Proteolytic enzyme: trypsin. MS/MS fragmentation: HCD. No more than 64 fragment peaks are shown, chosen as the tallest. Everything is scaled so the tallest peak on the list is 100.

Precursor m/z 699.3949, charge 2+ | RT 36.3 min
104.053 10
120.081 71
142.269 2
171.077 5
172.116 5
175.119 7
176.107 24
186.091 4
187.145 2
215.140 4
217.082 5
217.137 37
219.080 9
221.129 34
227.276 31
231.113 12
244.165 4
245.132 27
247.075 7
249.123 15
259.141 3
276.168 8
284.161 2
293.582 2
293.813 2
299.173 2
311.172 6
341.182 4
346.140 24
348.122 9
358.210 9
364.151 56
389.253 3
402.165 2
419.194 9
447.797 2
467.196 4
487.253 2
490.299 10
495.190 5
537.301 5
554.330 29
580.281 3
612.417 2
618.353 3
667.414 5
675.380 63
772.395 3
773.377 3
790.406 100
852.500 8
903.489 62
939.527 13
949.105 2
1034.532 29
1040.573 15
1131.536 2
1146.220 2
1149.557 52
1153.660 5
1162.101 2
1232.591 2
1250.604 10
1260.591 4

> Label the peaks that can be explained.
104.053	Imm-M
217.137	a(2)
244.165	y(2)
245.132	b(2)
341.182	y(3)-17
537.301	y(5)-17
554.330	y(5)
667.414	y(6)
852.500	y(8)
939.527	y(9)
1040.573	b(10)
1153.660	y(11)

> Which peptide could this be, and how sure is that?
#1 MIITSGQIPVNPK 0.99

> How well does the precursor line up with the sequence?
Theoretical m/z = 699.3947, thus error = +0.3 ppm.

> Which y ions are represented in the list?
y2, y5, y6, y8, y9 and y11.

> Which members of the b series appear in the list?
b2 and b10.